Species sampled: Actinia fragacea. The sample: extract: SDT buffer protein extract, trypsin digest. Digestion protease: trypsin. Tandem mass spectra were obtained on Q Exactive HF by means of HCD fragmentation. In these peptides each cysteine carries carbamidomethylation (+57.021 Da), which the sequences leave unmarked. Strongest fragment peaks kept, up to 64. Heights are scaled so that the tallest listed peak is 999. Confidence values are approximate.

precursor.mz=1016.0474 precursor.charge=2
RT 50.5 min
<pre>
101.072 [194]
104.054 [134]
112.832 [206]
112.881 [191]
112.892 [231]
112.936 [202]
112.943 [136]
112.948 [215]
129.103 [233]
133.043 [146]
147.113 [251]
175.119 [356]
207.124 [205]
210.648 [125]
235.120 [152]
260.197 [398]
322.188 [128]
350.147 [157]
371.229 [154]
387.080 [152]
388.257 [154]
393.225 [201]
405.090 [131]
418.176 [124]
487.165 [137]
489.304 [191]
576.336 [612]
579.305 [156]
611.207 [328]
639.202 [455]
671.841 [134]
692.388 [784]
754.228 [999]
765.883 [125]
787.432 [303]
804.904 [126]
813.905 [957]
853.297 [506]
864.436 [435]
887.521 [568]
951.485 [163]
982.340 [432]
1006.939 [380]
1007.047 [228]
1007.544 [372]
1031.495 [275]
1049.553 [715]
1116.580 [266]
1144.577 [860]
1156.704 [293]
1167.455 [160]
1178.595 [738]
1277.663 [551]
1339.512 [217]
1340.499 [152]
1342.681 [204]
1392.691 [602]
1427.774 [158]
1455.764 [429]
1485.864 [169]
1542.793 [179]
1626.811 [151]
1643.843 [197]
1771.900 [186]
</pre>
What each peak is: 147.113 y1; 260.197 y2; 388.257 y3; 489.304 y4; 576.336 y5; 887.521 y8; 1156.704 y10; 1485.864 y13; 418.176 b4; 1031.495 b9; 1144.577 b10; 1342.681 b12; 671.841 b12++; 1455.764 b13; 1542.793 b14; 1643.843 b15; 1771.900 b16; 129.103 y1-H2O; 371.229 y3-NH3; 1626.811 b15-NH3; 813.905 b15-NH3++; 1116.580 a10; 1427.774 a13; 1007.047 precursor-H2O++; 1007.544 precursor-NH3++; 101.072 immonium Q; 104.054 immonium M
Best candidate: ASMQQTIDRIPTISTQLK
Probability: 0.99
Matched intensity: 41%
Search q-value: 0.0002
Protein: Vinculin (LOC116293823, A0A6P8HPZ5)
Protein positions: 888-905